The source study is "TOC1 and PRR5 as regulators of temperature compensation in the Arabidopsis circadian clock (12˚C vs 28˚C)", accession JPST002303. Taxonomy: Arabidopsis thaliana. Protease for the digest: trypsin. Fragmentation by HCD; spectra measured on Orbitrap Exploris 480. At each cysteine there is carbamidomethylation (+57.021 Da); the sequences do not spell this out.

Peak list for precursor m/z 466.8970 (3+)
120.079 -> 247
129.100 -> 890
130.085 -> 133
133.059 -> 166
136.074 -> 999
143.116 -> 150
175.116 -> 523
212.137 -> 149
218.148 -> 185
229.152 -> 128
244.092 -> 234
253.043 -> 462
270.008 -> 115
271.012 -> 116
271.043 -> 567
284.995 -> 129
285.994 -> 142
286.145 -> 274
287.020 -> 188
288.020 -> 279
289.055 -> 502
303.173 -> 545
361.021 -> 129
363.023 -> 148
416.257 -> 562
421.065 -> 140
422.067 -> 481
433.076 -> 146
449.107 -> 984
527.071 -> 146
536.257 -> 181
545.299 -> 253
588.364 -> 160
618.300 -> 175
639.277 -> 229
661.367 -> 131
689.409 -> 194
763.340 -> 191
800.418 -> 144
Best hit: YFRGDTNELQR (99%)
Mods: none
Formula: C60H91N19O20
Share of listed intensity explained: 35%
Bonds covered: 6 of 10
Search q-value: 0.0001
Residues the ladder does not order: F2-D5, T6-N7
What each peak is:
Imm-F 120.079
Imm-Y 136.074
y1+ 175.116
y2-NH3+ 286.145
y2+ 303.173
y3+ 416.257
y9-NH3++ 536.257
y4+ 545.299
y10++ 618.300
b5+ 639.277